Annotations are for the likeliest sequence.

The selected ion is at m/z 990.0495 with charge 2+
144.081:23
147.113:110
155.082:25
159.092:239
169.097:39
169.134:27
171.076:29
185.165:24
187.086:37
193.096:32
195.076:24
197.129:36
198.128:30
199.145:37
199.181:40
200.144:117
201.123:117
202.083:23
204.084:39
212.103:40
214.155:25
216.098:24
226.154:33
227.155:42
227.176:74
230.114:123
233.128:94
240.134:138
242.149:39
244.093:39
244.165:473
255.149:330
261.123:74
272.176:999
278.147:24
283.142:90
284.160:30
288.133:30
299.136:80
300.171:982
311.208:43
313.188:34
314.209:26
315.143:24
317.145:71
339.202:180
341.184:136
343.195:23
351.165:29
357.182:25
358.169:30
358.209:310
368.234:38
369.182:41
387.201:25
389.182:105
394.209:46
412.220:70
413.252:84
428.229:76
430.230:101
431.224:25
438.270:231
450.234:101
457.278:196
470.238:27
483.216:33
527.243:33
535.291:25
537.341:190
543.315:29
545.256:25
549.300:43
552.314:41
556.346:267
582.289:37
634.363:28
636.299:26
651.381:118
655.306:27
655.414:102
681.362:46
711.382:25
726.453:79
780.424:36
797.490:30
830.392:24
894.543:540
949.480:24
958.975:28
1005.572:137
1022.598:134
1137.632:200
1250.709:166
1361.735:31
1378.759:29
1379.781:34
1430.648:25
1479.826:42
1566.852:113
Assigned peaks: 147.113 (y1); 244.165 (y2); 358.209 (y3); 457.278 (y4); 556.346 (y5); 655.414 (y6); 726.453 (y7); 797.490 (y8); 894.543 (y9); 1022.598 (y10); 1137.632 (y11); 1250.709 (y12); 1378.759 (y13); 1479.826 (y14); 1566.852 (y15); 300.171 (b2); 413.252 (b3); 226.154 (y2-H2O); 341.184 (y3-NH3); 1005.572 (y10-NH3); 1361.735 (y13-NH3); 711.382 (b6-H2O); 272.176 (a2); 169.097 (PA internal); 199.145 (VV internal); 199.181 (LI-CO internal); 201.123 (IS internal); 212.103 (NP internal); 214.155 (QL-CO internal); 216.098 (DQ-CO internal); 227.176 (LI internal); 230.114 (TQ internal); 240.134 (PAA internal); 242.149 (QL internal); 244.093 (DQ internal); 299.136 (STQ-H2O internal); 313.188 (VVN internal); 314.209 (LIS internal); 317.145 (STQ internal); 339.202 (PAAV internal); 343.195 (TQL internal); 430.230 (ISTQ internal); 438.270 (PAAVV internal); 537.341 (PAAVVV internal); 159.092 (Imm-W)
Rank 1: WLISTQLDQPAAVVVNPK
Match probability: 0.99
Modifications: none
Formula: C91H147N23O26
Precursor error: -2.2 ppm
Bonds covered: 16 of 17
Taxon: Equus caballus
Neutral mass: 1978.084 Da
Order taken from the database: W1-L2

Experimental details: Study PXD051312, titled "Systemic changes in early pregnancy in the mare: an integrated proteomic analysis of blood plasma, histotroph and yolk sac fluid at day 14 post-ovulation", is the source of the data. This one is from Equus caballus. Protease used: trypsin. Frag. method: HCD.